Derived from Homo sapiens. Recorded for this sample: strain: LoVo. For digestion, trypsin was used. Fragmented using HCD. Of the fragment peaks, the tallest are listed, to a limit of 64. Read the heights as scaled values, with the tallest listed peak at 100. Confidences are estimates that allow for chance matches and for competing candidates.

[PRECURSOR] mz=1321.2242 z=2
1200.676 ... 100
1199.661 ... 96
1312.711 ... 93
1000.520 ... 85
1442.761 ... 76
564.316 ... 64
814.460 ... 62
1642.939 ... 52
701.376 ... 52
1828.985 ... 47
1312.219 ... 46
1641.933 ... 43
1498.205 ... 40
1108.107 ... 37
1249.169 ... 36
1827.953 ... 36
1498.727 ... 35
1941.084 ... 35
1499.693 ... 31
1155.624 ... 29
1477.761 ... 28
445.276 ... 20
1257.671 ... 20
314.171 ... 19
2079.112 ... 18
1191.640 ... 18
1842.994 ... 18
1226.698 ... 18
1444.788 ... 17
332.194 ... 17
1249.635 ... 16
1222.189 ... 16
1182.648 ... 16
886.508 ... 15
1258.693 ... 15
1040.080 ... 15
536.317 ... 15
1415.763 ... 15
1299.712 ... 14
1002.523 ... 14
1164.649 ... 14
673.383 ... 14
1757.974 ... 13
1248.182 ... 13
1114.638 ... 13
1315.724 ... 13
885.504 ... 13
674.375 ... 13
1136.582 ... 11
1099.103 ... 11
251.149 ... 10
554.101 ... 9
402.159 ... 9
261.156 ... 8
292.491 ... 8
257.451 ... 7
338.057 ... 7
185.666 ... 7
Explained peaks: y2+ at 261.156, b3+ at 314.171, y3+ at 332.194, y4+ at 445.276, b5+ at 564.316, a6+ at 673.383, b6+ at 701.376, b7+ at 814.460, b8+ at 885.504, b9+ at 1000.520, b19++ at 1099.103, y19++ at 1108.107, b20++ at 1155.624, y20++ at 1164.649, y10-NH3+ at 1182.648, y10+ at 1199.661, b11+ at 1226.698, b22++ at 1248.182, p-H2O++ at 1312.219, p-NH3++ at 1312.711, y12+ at 1415.763, b13+ at 1442.761, y14+ at 1641.933, y14+ 13C at 1642.939, y16+ at 1827.953, y17+ at 1941.084
Call: AEIIHHLADLLTDQRDEILLANK
Certainty: high, 99%
Lower-ranked matches: none found
Precursor error: +3.9 ppm | Explained intensity: 60% | Bonds covered: 13 of 22 | Protein: Delta-1-pyrroline-5-carboxylate synthase (ALDH18A1, P54886) | Protein positions: 386-408 | Taxon: Homo sapiens | Precursor neutral mass: 2640.434 Da